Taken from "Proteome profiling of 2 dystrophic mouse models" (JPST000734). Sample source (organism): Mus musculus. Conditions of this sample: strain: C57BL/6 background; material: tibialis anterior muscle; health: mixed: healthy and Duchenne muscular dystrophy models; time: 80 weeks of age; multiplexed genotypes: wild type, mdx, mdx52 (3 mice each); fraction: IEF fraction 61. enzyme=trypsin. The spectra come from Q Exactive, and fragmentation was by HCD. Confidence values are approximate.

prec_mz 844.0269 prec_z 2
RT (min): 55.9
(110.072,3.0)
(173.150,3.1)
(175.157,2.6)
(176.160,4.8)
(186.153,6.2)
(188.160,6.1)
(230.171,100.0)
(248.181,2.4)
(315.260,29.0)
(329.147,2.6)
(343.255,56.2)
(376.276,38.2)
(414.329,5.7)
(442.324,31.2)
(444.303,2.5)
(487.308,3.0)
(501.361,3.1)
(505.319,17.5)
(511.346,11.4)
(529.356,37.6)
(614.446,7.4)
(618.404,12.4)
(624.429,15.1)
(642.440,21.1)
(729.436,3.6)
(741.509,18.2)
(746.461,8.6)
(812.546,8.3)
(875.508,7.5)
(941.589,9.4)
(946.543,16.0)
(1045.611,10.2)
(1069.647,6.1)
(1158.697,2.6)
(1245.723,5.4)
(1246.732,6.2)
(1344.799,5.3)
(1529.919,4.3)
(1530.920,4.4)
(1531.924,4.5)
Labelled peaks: 376.276 y1 +K[TMT6plex], 505.319 y2 +E, 618.404 y3 +L, 746.461 y4 +Q, 875.508 y5 +E, 946.543 y6 +A, 1045.611 y7 +V, 1158.697 y8 +I, 1245.723 y9 +S, 1344.799 y10 +V, 343.255 b1 +[TMT6plex]-L, 442.324 b2 +V, 529.356 b3 +S, 642.440 b4 +I, 741.509 b5 +V, 812.546 b6 +A, 941.589 b7 +E, 1069.647 b8 +Q, 487.308 y2-18, 729.436 y4-17, 511.346 b3-18, 624.429 b4-18, 315.260 a1, 414.329 a2, 501.361 a3, 614.446 a4, 329.147 int. AEQ, 230.171 intact tag, 1246.732 y9 iso1
Proposed peptide: [TMT6plex]-LVSIVAEQLEK[TMT6plex], probability 99%
PTMs: a TMT 6/10/11-plex tag on the N-terminus and a TMT 6/10/11-plex tag on K11; Elemental formula: C71[13C]8H137N15[15N]2O22; Theoretical neutral mass: 1686.0333 Da; Error: +3.5 ppm; Bond coverage: 10 of 10; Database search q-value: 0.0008; Source protein: UDP-N-acetylglucosamine--peptide N-acetylglucosaminyltransferase 110 kDa subunit (Ogt, Q8CGY8); Organism: Mus musculus; Precursor neutral mass: 1686.039 Da